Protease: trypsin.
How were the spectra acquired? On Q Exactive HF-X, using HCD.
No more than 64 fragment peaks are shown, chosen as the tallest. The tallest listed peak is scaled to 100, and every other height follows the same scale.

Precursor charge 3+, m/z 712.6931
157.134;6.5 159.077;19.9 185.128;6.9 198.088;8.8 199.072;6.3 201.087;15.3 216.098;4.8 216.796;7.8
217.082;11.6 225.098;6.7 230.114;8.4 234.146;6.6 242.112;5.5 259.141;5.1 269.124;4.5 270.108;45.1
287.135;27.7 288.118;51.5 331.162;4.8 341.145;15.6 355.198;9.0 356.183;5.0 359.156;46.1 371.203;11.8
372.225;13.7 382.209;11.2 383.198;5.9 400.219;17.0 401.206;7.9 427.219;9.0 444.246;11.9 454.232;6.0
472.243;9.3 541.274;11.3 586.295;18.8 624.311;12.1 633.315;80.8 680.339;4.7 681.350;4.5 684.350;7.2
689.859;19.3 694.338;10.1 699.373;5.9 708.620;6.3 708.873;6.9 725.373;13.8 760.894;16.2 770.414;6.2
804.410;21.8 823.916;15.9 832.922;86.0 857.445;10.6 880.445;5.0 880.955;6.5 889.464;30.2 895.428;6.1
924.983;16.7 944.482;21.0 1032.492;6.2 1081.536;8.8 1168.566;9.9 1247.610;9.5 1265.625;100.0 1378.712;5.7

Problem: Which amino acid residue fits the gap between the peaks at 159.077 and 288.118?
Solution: Gap: 129.041 | Match: glutamate (E) | Residue mass: 129.043

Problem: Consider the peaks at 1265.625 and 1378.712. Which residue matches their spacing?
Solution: The interval measures 113.087 and matches leucine or isoleucine (L/I), residue mass 113.084.

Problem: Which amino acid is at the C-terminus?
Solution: The residue is lysine (K).

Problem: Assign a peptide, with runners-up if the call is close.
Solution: ASEALGSAALPSHSSAISQHSK, 99%

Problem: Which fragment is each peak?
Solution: 234.146 y2, 371.203 y3, 586.295 y5, 699.373 y6, 770.414 y7, 857.445 y8, 944.482 y9, 1081.536 y10, 541.274 y10++, 1168.566 y11, 1265.625 y12, 633.315 y12++, 1378.712 y13, 689.859 y13++, 725.373 y14++, 760.894 y15++, 804.410 y16++, 832.922 y17++, 889.464 y18++, 924.983 y19++, 159.077 b2, 288.118 b3, 359.156 b4, 472.243 b5, 1247.610 y12-H2O, 624.311 y12-H2O++, 681.350 y13-NH3++, 823.916 y17-H2O++, 880.445 y18-H2O++, 880.955 y18-NH3++, 270.108 b3-H2O, 341.145 b4-H2O, 454.232 b5-H2O, 331.162 a4, 444.246 a5, 157.134 internal AL-CO, 185.128 internal AL, 198.088 internal SQ-H2O, 199.072 internal SE-H2O, 201.087 internal EA, 216.098 internal SQ, 217.082 internal SE, 225.098 internal SH, 230.114 internal SAA, 287.135 internal GSAA, 400.219 internal AISQ, 401.206 internal SEAL

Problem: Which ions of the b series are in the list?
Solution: b2, b3, b4 and b5.

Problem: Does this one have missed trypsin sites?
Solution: None.